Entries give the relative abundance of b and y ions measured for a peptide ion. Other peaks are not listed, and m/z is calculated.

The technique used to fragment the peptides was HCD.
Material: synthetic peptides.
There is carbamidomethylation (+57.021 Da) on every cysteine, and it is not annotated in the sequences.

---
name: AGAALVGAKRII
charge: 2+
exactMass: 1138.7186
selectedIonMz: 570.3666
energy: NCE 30
mz: [200.103, 271.140, 378.758, 384.224, 401.287, 435.300, 448.277, 470.819, 483.293, 504.819, 506.337, 529.382, 534.848, 600.419, 657.441, 756.509, 869.593, 940.630]
intensity: [200, 400, 80, 440, 80, 200, 120, 200, 120, 80, 120, 80, 80, 80, 999, 759, 280, 80]
label: ["b3", "b4", "y7^2", "b5", "y3", "y8^2", "b10^2", "y9^2", "b6", "b11^2", "y10^2", "y4", "y11^2", "y5", "y6", "y7", "y8", "y9"]

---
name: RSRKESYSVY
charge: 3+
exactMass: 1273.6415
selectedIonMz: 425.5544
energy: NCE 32
mz: [182.081, 264.672, 281.150, 329.193, 372.709, 400.242, 454.241, 497.757, 547.291, 994.506]
intensity: [842, 22, 34, 45, 56, 22, 135, 999, 370, 22]
label: ["y1", "b4^2", "y2", "b5^2", "b6^2", "b3", "b7^2", "b8^2", "b9^2", "b8"]

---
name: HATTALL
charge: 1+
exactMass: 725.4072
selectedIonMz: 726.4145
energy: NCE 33
mz: [209.103, 245.186, 310.151, 316.223, 411.199, 482.236, 518.318, 595.320]
intensity: [999, 50, 220, 20, 110, 410, 20, 300]
label: ["b2", "y2", "b3", "y3", "b4", "b5", "y5", "b6"]

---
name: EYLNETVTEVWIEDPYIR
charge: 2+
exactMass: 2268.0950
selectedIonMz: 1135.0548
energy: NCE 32
mz: [175.119, 288.203, 293.113, 406.197, 520.240, 548.319, 649.283, 663.346, 750.330, 792.389, 849.399, 905.473, 1091.552, 1190.620, 1319.663, 1420.711, 1519.779, 1620.827, 1749.869, 1863.912]
intensity: [80, 20, 170, 30, 40, 999, 50, 120, 30, 150, 20, 180, 390, 160, 110, 360, 100, 120, 30, 20]
label: ["y1", "y2", "b2", "b3", "b4", "y4", "b5", "y5", "b6", "y6", "b7", "y7", "y8", "y9", "y10", "y11", "y12", "y13", "y14", "y15"]

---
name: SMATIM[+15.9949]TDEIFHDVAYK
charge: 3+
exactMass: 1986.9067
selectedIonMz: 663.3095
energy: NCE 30
mz: [147.113, 219.080, 290.117, 310.176, 366.687, 381.213, 391.165, 480.282, 595.309, 618.798, 669.322, 732.367, 742.840, 799.382, 849.906, 879.436, 885.424, 992.520, 1121.563, 1236.589, 1337.637]
intensity: [500, 999, 333, 208, 42, 250, 125, 166, 208, 166, 291, 416, 958, 583, 458, 458, 874, 166, 166, 166, 250]
label: ["y1", "b2", "b3", "y2", "y6^2", "y3", "b4", "y4", "y5", "y10^2", "y11^2", "y6", "y12^2", "y13^2", "y14^2", "y7", "y15^2", "y8", "y9", "y10", "y11"]

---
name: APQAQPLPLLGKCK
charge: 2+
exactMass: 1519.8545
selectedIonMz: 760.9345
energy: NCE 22
mz: [147.113, 169.097, 297.156, 307.143, 368.193, 435.238, 492.260, 496.251, 593.304, 605.344, 612.860, 676.890, 687.882, 706.388, 718.428, 725.416, 815.481, 916.525, 928.565, 1025.618, 1029.609, 1153.676, 1214.726, 1224.713]
intensity: [40, 50, 130, 110, 220, 20, 140, 879, 30, 40, 20, 200, 60, 130, 20, 320, 230, 30, 30, 999, 70, 110, 50, 130]
label: ["y1", "b2", "b3", "y2", "b4", "y3", "y4", "b5", "b6", "y5", "y11^2", "y12^2", "b13^2", "b7", "y6", "y13^2", "y7", "b9", "y8", "y9", "b10", "y10", "b12", "y11"]

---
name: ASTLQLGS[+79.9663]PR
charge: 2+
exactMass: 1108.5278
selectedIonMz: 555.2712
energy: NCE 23
mz: [159.076, 175.119, 260.124, 272.172, 369.171, 373.208, 425.713, 439.170, 476.237, 496.192, 501.267, 519.753, 609.276, 614.351, 671.372, 737.334, 850.418, 951.466]
intensity: [80, 40, 120, 380, 120, 260, 80, 160, 240, 999, 260, 110, 869, 250, 40, 619, 280, 150]
label: ["b2", "y1", "b3", "y2", "y6^2", "b4", "y7^2", "y3", "y8^2", "y4", "b5", "y9^2", "y5", "b6", "b7", "y6", "y7", "y8"]

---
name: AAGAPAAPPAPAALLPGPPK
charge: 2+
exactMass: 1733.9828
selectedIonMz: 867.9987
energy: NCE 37
mz: [143.081, 200.103, 244.166, 271.140, 341.218, 368.193, 398.240, 439.230, 480.797, 495.293, 510.267, 516.316, 564.842, 608.377, 613.369, 721.461, 792.498, 863.535, 960.588, 1031.625, 1128.678, 1225.730, 1296.767, 1464.857]
intensity: [90, 390, 70, 170, 370, 220, 110, 310, 160, 999, 90, 10, 40, 160, 629, 60, 50, 30, 210, 70, 150, 410, 20, 30]
label: ["b2", "b3", "y2", "b4", "y3", "b5", "y4", "b6", "y10^2", "y5", "b7", "y11^2", "y12^2", "y6", "y13^2", "y7", "y8", "y9", "y10", "y11", "y12", "y13", "y14", "y16"]

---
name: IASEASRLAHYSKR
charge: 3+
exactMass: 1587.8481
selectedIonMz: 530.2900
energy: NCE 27
mz: [175.119, 185.128, 345.688, 518.780, 553.309, 559.315, 594.833, 659.355, 702.871, 738.389]
intensity: [50, 175, 25, 25, 25, 25, 100, 100, 999, 575]
label: ["y1", "b2", "y5^2", "b10^2", "y4", "y9^2", "y10^2", "y11^2", "y12^2", "y13^2"]

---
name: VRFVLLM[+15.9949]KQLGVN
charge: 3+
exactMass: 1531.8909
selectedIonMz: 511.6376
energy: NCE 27
mz: [133.061, 232.129, 251.660, 256.177, 289.151, 308.202, 364.745, 403.245, 438.262, 459.758, 502.314, 566.339, 615.398, 622.881, 651.392, 658.388, 700.926, 728.482, 805.424, 875.517, 918.508, 1003.612]
intensity: [849, 30, 20, 60, 10, 60, 60, 50, 30, 40, 539, 230, 999, 230, 679, 110, 490, 480, 100, 290, 20, 40]
label: ["y1", "y2", "b4^2", "b2", "y3", "b5^2", "b6^2", "b3", "b7^2", "y8^2", "b4", "b9^2", "b5", "b10^2", "b11^2", "y6", "b12^2", "b6", "y7", "b7", "y8", "b8"]

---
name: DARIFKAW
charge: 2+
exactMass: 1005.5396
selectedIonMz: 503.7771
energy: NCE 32
mz: [187.071, 205.097, 276.134, 343.172, 366.214, 401.732, 404.229, 410.745, 446.264, 456.257, 551.298, 603.325, 664.382, 731.420, 802.457, 820.483]
intensity: [50, 999, 509, 180, 40, 619, 70, 110, 350, 140, 30, 430, 20, 879, 430, 180]
label: ["b2", "y1", "y2", "b3", "b6^2", "b7^2", "y3", "y6^2", "y7^2", "b4", "y4", "b5", "y5", "b6", "b7", "y6"]